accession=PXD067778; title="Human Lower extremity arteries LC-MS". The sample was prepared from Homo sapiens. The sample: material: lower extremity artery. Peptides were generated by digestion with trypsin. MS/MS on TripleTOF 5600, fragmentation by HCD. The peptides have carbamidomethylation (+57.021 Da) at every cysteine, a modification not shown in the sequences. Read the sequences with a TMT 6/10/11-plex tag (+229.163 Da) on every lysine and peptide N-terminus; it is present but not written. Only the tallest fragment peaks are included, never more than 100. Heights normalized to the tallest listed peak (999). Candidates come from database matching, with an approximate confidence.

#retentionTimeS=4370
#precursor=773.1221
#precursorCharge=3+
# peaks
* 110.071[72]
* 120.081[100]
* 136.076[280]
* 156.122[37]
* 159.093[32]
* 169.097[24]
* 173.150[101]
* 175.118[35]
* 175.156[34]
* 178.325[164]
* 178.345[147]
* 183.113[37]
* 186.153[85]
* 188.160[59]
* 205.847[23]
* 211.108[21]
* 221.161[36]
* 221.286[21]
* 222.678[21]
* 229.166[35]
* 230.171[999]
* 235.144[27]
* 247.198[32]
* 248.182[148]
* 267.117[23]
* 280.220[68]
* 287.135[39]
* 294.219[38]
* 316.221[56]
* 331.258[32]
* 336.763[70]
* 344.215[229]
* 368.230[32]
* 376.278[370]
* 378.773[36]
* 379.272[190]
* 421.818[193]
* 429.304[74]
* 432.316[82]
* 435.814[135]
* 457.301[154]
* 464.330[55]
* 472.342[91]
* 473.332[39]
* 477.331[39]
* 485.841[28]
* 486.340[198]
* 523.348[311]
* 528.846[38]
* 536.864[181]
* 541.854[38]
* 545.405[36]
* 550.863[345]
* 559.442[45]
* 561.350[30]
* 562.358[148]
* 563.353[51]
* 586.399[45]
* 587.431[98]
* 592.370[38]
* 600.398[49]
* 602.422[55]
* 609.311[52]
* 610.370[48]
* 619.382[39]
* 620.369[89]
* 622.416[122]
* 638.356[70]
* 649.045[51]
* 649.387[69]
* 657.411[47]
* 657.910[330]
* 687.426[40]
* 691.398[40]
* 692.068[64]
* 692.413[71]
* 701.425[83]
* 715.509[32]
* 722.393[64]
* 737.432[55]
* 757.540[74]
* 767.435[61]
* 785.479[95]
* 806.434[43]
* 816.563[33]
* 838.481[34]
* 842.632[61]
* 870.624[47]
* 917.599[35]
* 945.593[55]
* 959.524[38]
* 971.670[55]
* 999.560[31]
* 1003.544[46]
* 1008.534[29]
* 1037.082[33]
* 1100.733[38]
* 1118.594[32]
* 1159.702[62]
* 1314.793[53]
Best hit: KLGLTEVDSMYVFK, 99%
Calculated monoisotopic mass: 2316.3372 Da
Intensity explained: 49%
Bond coverage: 12 of 13
Protein match: Calsequestrin-1 (CASQ1, P31415)
Protein's organism: Homo sapiens
Stretches of unproven order: L2-G3
Marked peaks:
120.08: immonium F
136.08: immonium Y
230.17: cleaved tag
294.22: b(1)^2+
376.28: y(1)
379.27: b(3)^2+
435.81: b(4)^2+
477.33: b(5)-H2O^2+
486.34: b(5)^2+
523.35: y(2)
541.85: b(6)-H2O^2+
550.86: b(6)^2+
559.44: a(1)
587.43: b(1)
600.40: b(7)^2+
622.42: y(3)
657.91: b(8)^2+
692.41: b(9)-H2O^2+
701.43: b(9)^2+
757.54: b(3)
785.48: y(4)
842.63: a(4)
870.62: b(4)
971.67: b(5)
1003.54: y(6)
1118.59: y(7)